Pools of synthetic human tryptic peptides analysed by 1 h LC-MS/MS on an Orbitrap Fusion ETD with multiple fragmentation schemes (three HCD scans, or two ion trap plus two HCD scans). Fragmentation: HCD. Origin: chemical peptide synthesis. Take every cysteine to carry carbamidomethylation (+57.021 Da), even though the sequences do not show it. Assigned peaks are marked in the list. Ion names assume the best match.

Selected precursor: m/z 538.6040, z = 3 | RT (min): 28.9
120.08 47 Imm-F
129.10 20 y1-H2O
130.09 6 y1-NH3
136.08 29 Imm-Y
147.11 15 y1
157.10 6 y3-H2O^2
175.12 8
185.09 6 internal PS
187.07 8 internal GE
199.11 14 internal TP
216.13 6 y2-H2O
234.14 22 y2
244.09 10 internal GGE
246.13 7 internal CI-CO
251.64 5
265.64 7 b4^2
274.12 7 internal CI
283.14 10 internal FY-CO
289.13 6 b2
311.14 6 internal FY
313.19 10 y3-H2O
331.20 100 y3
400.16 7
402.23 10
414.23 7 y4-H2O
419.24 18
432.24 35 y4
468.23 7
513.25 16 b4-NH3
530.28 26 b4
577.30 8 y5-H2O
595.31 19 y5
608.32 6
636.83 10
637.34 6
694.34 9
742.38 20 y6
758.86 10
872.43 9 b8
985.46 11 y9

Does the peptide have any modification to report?
None to report.

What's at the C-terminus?
K, that is, lysine.

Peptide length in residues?
Residues: 14.

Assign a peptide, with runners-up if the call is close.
{"KCIQVGGEFYTPSK": "firm, 99%"}